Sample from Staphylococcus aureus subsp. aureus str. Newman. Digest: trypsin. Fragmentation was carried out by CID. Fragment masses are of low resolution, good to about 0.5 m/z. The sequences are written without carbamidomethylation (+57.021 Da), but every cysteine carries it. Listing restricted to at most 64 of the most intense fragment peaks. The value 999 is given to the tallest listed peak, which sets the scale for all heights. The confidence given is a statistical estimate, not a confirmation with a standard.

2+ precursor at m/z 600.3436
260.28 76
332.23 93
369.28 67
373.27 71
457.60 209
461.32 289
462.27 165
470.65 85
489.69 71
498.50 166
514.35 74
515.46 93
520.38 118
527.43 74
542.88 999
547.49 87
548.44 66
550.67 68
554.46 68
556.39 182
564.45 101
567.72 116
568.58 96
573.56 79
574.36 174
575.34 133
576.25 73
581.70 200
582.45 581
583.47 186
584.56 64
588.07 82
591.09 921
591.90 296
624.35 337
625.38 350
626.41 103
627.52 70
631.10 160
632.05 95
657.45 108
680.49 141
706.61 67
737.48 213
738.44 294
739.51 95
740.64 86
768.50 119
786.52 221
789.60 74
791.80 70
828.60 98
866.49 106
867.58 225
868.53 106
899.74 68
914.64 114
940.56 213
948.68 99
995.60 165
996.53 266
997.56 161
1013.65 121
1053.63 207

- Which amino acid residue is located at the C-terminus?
  Lysine [K].

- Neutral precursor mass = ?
  1198.673 Da; that is (m/z − 1.00728) times 2.

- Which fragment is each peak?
  260.28: y2 +LK; 373.27: y3 +I; 520.38: y4 +F; 657.45: y5 +H; 786.52: y6 +E; 914.64: y7 +K; 514.35: y8 2+ +I; 542.88: y9 2+ +G; 680.49: b6; 940.56: b8 +FI; 1053.63: b9 +L; 527.43: b9 2+; 768.50: y6-H2O; 591.09: precursor-H2O 2+

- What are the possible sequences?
  DGIKEHFILK
Conf.: firm, 99%

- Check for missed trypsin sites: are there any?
  The count is 1, after K4.

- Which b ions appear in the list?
  b6, b8 and b9.

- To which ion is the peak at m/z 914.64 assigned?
  The signal at m/z 914.64 corresponds to y7, namely the last 7 residues (KEHFILK), charge 1+.

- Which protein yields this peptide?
  Uncharacterized protein (NWMN_2444, A0A0H3KIY0), residues 13 to 22.